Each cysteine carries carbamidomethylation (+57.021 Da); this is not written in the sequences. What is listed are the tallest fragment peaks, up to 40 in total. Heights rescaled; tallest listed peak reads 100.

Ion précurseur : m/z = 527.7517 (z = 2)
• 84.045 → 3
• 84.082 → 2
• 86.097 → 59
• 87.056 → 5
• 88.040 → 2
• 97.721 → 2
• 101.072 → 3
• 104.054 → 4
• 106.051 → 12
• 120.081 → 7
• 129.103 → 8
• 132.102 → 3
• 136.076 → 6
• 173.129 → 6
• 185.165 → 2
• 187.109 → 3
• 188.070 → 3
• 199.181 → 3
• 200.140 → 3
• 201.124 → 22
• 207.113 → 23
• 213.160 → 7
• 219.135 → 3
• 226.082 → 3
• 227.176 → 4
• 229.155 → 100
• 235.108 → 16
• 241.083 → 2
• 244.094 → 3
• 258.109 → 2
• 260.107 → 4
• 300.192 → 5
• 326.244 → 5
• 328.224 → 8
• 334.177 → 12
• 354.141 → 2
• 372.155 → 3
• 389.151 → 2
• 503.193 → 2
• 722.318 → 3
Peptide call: SFVMQENIS - 0.98
Elemental formula: C45H71N11O16S
Matched intensity: 53%
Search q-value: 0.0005
Observed mass: 1053.489 Da
Stretches of unproven order: S1-F2, M4-E6
Fragment assignments: imm E-H2O at 84.045; imm L/I at 86.097; imm N at 87.056; y1-H2O at 88.040; imm Q at 101.072; imm M at 104.054; y1 at 106.051; imm F at 120.081; y2-H2O at 201.124; a2 at 207.113; y2 at 219.135; int. EN-H2O at 226.082; b2 at 235.108; int. EN at 244.094; int. QE at 258.109; int. MQ at 260.107; b3 at 334.177; int. QEN-H2O at 354.141; int. QEN at 372.155; int. MQE at 389.151; int. MQEN at 503.193; b6 at 722.318

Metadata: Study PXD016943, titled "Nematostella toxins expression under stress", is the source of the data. The sample was prepared from Nematostella vectensis. Recorded for this sample: material: whole polyps (3 females pooled); strain: North Carolina population; treatment: control (20 °C, normal conditions). Digestion protease: trypsin. Peptides were fragmented with HCD and the spectra were recorded on Q Exactive.